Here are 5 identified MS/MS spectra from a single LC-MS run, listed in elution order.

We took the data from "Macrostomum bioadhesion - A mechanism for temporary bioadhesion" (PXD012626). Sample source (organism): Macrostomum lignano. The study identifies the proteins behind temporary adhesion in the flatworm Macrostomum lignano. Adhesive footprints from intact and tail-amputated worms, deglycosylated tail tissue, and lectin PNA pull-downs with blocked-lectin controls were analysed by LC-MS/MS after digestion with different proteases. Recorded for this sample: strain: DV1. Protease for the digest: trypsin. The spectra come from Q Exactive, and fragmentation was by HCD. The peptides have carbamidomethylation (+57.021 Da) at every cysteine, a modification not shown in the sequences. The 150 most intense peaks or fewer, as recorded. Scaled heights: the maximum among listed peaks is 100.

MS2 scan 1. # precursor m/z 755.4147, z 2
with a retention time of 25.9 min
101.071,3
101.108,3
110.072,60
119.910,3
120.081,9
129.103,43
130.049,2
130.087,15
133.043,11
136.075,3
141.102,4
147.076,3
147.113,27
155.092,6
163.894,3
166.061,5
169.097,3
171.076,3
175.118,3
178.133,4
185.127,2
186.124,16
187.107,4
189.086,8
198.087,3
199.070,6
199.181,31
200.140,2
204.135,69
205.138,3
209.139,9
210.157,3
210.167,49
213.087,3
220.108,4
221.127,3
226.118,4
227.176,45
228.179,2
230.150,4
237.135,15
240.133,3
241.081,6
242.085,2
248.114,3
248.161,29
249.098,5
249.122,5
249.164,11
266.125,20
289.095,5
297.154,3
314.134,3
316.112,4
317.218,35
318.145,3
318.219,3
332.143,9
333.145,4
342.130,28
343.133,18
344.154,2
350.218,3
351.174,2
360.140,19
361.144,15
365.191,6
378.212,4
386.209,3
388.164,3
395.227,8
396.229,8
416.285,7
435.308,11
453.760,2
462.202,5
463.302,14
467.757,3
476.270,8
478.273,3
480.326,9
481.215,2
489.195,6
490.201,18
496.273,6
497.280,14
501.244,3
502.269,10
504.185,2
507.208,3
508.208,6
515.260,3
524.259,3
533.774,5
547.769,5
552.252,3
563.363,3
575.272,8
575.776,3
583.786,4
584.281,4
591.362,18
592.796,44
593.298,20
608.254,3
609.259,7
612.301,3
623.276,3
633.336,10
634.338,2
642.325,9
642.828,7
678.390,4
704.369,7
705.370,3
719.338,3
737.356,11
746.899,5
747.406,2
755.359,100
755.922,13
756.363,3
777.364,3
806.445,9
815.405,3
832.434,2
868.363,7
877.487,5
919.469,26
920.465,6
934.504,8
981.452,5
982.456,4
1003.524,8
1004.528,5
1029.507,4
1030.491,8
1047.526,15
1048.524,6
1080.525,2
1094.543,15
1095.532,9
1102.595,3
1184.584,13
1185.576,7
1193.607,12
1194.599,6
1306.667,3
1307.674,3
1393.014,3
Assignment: LLVHQSQAGCVIGK
Reliability: 99%
Molecular formula: C65H112N20O19S; Calculated mass: 1508.8133 Da; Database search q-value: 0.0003
Interpreted peaks: 101.071 is Imm-Q, 101.108 is Imm-K, 110.072 is Imm-H, 129.103 is y1-18, 130.087 is y1-17, 133.043 is Imm-C(cam), 147.113 is y1, 186.124 is y2-18, 187.107 is y2-17, 199.181 is a2, 204.135 is y2, 205.138 is y2 iso1, 209.139 is int. VH-28, 227.176 is b2, 228.179 is b2 iso1, 237.135 is int. VH, 266.125 is int. HQ, 289.095 is int. AGC, 317.218 is y3, 318.219 is y3 iso1, 344.154 is int. QSQ, 350.218 is int. LVH, 365.191 is int. VHQ, 388.164 is int. AGCV, 416.285 is y4, 435.308 is a4, 463.302 is b4, 467.757 is b9^2, 478.273 is int. LVHQ, 481.215 is int. HQSQ, 515.260 is y10-18^2, 524.259 is y10^2, 547.769 is b10^2, 563.363 is a5, 583.786 is y11-18^2, 584.281 is y11-17^2, 591.362 is b5, 592.796 is y11^2, 593.298 is y11^2 iso1, 633.336 is y6, 634.338 is y6 iso1, 642.325 is y12^2, 642.828 is y12^2 iso1, 678.390 is b6, 704.369 is y7, 705.370 is y7 iso1, 746.899 is prec-17^2, 747.406 is prec-17^2 iso1, 806.445 is b7, 815.405 is y8-17, 832.434 is y8, 877.487 is b8, 919.469 is y9, 920.465 is y9 iso1, 934.504 is b9, 1029.507 is y10-18, 1030.491 is y10-17, 1047.526 is y10, 1048.524 is y10 iso1, 1094.543 is b10, 1184.584 is y11, 1193.607 is b11, 1306.667 is b12, 1307.674 is b12 iso1

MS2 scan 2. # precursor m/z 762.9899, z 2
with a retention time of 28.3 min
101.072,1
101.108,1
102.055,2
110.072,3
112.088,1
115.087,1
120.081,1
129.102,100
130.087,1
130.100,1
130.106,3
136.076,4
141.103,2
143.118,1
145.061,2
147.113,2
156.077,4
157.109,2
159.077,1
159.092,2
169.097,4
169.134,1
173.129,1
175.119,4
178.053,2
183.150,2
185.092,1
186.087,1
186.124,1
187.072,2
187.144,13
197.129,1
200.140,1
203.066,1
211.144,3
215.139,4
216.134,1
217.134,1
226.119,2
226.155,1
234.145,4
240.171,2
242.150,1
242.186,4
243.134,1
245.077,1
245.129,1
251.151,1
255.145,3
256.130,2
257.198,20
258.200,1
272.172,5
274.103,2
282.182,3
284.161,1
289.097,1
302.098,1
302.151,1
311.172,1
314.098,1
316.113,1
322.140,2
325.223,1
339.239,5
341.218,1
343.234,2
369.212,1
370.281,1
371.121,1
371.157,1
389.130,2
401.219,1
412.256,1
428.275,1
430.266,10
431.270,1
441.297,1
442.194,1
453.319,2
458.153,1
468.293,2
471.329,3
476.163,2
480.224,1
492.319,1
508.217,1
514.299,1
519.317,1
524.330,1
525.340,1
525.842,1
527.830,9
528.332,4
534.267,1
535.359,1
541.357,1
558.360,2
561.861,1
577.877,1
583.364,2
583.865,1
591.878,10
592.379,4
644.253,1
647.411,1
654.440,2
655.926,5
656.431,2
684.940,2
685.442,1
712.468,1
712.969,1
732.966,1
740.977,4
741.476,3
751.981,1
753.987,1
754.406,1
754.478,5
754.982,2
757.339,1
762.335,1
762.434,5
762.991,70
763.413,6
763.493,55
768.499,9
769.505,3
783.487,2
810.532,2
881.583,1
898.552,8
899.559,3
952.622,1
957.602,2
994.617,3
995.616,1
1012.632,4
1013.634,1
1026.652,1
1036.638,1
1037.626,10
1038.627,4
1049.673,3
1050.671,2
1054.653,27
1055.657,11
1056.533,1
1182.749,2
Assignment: TLKKPFGVLIRPR
Reliability: 99%
Molecular formula: C72H125N21O15; Calculated mass: 1523.9664 Da; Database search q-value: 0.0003
Interpreted peaks: 101.108 is Imm-K, 112.088 is Imm-R-17, 120.081 is Imm-F, 157.109 is y1-18, 175.119 is y1, 187.144 is a2, 197.129 is b2-18, 215.139 is b2, 255.145 is y2-17, 272.172 is y2, 302.151 is int. PFG, 325.223 is b3-18, 343.234 is b3, 370.281 is int. LKK, 401.219 is int. PFGV, 428.275 is y3, 453.319 is b4-18, 471.329 is b4, 514.299 is int. PFGVL, 519.317 is y9-17^2, 524.330 is y4-17, 527.830 is y9^2, 528.332 is y9^2 iso1, 541.357 is y4, 583.364 is y10-17^2, 583.865 is y10-17^2 iso1, 591.878 is y10^2, 592.379 is y10^2 iso1, 647.411 is y11-17^2, 654.440 is y5, 655.926 is y11^2, 656.431 is y11^2 iso1, 712.468 is y12^2, 712.969 is y12^2 iso1, 753.987 is prec-18^2, 754.478 is prec-17^2, 754.982 is prec-17^2 iso1, 762.991 is prec^2, 763.493 is prec^2 iso1, 810.532 is y7, 957.602 is y8, 1037.626 is y9-17, 1038.627 is y9-17 iso1, 1054.653 is y9, 1055.657 is y9 iso1, 1182.749 is y10

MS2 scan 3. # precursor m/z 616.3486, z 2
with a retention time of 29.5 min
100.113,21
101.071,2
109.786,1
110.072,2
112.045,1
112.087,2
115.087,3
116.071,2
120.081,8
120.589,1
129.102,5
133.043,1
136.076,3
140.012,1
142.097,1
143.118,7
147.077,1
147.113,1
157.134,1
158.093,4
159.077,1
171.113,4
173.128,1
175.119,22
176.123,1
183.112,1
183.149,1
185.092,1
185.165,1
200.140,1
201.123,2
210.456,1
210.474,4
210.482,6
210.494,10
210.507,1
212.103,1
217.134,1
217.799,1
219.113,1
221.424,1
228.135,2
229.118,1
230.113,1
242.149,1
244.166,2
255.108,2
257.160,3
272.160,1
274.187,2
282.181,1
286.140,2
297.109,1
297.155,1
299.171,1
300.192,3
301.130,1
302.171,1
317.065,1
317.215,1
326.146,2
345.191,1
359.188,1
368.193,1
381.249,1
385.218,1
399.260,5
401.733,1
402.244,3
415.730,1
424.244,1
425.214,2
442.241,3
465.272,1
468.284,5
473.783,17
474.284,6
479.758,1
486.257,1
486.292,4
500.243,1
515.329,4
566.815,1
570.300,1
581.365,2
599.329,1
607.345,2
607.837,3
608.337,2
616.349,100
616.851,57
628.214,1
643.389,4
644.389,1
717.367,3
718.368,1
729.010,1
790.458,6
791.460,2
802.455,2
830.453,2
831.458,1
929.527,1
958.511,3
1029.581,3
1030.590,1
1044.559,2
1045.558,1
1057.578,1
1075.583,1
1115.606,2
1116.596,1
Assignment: VADRFQLQVR
Reliability: 99%
Molecular formula: C54H90N18O15; Calculated mass: 1230.6833 Da; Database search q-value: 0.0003
Interpreted peaks: 101.071 is Imm-Q, 112.087 is Imm-R-17, 120.081 is Imm-F, 143.118 is a2, 158.093 is y1-17, 171.113 is b2, 175.119 is y1, 176.123 is y1 iso1, 200.140 is int. QV-28, 228.135 is int. QV, 242.149 is int. QL, 257.160 is y2-17, 274.187 is y2, 286.140 is b3, 359.188 is b6^2, 385.218 is y3-17, 402.244 is y3, 415.730 is b7^2, 425.214 is b4-17, 442.241 is b4, 465.272 is y7-17^2, 473.783 is y7^2, 474.284 is y7^2 iso1, 479.758 is b8^2, 515.329 is y4, 566.815 is y9^2, 607.345 is prec-18^2, 607.837 is prec-17^2, 608.337 is prec-17^2 iso1, 616.349 is prec^2, 616.851 is prec^2 iso1, 643.389 is y5, 644.389 is y5 iso1, 717.367 is b6, 718.368 is b6 iso1, 790.458 is y6, 791.460 is y6 iso1, 802.455 is a7, 830.453 is b7, 831.458 is b7 iso1, 929.527 is y7-17, 958.511 is b8, 1029.581 is a9, 1030.590 is a9 iso1, 1044.559 is y8-17, 1045.558 is y8-17 iso1, 1057.578 is b9, 1115.606 is y9-17

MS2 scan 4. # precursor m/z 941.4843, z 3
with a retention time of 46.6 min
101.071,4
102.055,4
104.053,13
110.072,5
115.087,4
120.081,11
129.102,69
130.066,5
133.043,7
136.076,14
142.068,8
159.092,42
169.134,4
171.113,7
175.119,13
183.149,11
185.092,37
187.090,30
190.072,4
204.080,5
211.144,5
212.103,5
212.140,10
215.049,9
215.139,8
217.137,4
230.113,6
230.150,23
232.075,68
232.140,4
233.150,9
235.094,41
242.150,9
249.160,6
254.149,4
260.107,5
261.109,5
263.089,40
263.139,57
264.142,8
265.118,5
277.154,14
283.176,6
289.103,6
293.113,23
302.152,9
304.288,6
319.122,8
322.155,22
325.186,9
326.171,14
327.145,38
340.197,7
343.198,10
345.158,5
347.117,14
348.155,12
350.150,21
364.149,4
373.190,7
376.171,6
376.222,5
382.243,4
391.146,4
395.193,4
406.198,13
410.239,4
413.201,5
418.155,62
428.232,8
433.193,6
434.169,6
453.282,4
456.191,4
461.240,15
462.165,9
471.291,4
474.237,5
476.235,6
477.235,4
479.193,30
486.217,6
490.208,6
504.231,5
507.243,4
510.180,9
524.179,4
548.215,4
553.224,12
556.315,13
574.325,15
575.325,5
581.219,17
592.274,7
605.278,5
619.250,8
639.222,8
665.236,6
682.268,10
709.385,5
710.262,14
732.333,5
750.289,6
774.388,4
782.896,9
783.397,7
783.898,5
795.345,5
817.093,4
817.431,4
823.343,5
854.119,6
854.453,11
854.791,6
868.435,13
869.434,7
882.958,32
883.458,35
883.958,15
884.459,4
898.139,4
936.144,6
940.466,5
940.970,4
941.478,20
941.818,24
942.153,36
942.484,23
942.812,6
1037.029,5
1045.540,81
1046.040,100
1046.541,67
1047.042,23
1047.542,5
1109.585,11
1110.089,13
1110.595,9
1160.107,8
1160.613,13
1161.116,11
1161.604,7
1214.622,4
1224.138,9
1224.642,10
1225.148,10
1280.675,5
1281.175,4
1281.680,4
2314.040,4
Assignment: MMLGATKPIDSLPGTIRGDYCIVTGR
Reliability: 90%
Molecular formula: C121H204N34O37S3; Calculated mass: 2821.4289 Da; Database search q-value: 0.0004
Interpreted peaks: 104.053 is Imm-M, 133.043 is Imm-C(cam), 136.076 is Imm-Y, 175.119 is y1, 212.103 is int. GAT-18, 230.113 is int. GAT, 232.140 is y2, 235.094 is a2, 242.150 is int. LGA, 263.089 is b2, 302.152 is int. MLG, 326.171 is int. PID, 343.198 is int. LGAT, 373.190 is int. CIV, 376.171 is b3, 413.201 is int. PIDS, 433.193 is b4, 474.237 is int. CIVT, 476.235 is a5, 477.235 is a5 iso1, 486.217 is b5-18, 504.231 is b5, 605.278 is b6, 774.388 is y14-17^2, 782.896 is y14^2, 783.397 is y14^2 iso1, 783.898 is y14^2 iso2, 854.119 is y24^3, 854.453 is y24^3 iso1, 854.791 is y24^3 iso2, 868.435 is y7, 869.434 is y7 iso1, 882.958 is y16^2, 883.458 is y16^2 iso1, 883.958 is y16^2 iso2, 884.459 is y16^2 iso3, 941.478 is prec^3, 941.818 is prec^3 iso1, 942.153 is prec^3 iso2, 942.484 is prec^3 iso3, 1037.029 is y19-17^2, 1045.540 is y19^2, 1046.040 is y19^2 iso1, 1046.541 is y19^2 iso2, 1047.042 is y19^2 iso3, 1109.585 is y20^2, 1110.089 is y20^2 iso1, 1110.595 is y20^2 iso2, 1160.107 is y21^2, 1160.613 is y21^2 iso1, 1161.116 is y21^2 iso2, 1224.138 is y23^2, 1224.642 is y23^2 iso1, 1225.148 is y23^2 iso2, 1280.675 is y24^2, 1281.175 is y24^2 iso1, 1281.680 is y24^2 iso2

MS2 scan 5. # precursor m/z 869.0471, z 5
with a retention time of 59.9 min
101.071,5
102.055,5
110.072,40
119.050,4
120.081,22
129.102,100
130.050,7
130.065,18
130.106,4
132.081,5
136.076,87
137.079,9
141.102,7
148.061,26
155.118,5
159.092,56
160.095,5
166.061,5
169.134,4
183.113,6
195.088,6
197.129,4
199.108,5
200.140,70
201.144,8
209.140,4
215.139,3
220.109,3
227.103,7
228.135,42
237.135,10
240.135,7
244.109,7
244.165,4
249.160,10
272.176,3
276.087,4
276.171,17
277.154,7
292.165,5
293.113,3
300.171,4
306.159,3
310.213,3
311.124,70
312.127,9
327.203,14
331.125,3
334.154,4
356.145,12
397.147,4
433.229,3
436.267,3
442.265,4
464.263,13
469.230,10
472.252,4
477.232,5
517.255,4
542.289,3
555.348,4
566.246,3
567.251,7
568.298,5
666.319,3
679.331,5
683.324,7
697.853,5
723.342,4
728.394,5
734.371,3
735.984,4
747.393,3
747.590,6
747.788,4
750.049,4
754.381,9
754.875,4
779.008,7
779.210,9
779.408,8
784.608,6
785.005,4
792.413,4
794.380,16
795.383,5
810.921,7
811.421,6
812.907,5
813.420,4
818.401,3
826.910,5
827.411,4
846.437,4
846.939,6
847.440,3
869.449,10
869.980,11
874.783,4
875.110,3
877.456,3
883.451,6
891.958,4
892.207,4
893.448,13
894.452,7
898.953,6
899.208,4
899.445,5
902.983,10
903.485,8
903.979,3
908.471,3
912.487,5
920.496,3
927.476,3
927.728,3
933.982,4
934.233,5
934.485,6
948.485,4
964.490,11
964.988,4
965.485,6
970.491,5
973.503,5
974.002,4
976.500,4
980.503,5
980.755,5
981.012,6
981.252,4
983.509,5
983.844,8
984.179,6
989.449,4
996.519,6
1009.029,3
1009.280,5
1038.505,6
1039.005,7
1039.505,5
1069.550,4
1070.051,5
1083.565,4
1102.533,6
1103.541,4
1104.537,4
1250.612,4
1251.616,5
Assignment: NIVHGSDAVASAQKEIALWFKPEELVDYKLANHGWIYE
Reliability: 99%
Molecular formula: C201H298N50O58; Calculated mass: 4340.1906 Da; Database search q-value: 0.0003
Interpreted peaks: 101.071 is Imm-Q, 102.055 is Imm-E, 110.072 is Imm-H, 120.081 is Imm-F, 130.050 is y1-18, 136.076 is Imm-Y, 137.079 is Imm-Y iso1, 148.061 is y1, 159.092 is Imm-W, 160.095 is Imm-W iso1, 195.088 is int. HG, 199.108 is int. PE-28, 200.140 is a2, 201.144 is a2 iso1, 209.140 is int. VH-28, 227.103 is int. PE, 228.135 is b2, 237.135 is int. VH, 244.109 is int. GW, 249.160 is int. IY-28, 272.176 is int. LW-28, 276.171 is int. FK, 277.154 is int. IY, 292.165 is int. YK, 293.113 is y2-18, 300.171 is int. LW, 306.159 is int. WF-28, 311.124 is y2, 312.127 is y2 iso1, 327.203 is b3, 331.125 is int. GSDA, 334.154 is int. WF, 356.145 is int. PEE, 397.147 is int. HGSD, 436.267 is a4, 442.265 is int. KEIA, 464.263 is b4, 469.230 is int. PEEL, 517.255 is b11-18^2, 568.298 is int. PEELV, 683.324 is int. PEELVD, 723.342 is b7, 754.381 is b15^2, 754.875 is b15^2 iso1, 794.380 is b8, 795.383 is b8 iso1, 810.921 is b16^2, 811.421 is b16^2 iso1, 846.437 is b17^2, 846.939 is b17^2 iso1, 847.440 is b17^2 iso2, 893.448 is b9, 894.452 is b9 iso1, 902.983 is b18^2, 903.485 is b18^2 iso1, 903.979 is b18^2 iso2, 964.490 is b10, 965.485 is b10 iso1, 983.509 is b27^3, 983.844 is b27^3 iso1, 984.179 is b27^3 iso2, 989.449 is y8, 1038.505 is y17^2, 1039.005 is y17^2 iso1, 1039.505 is y17^2 iso2, 1069.550 is b20^2, 1070.051 is b20^2 iso1, 1102.533 is y9, 1103.541 is y9 iso1, 1104.537 is y9 iso2, 1250.612 is b13, 1251.616 is b13 iso1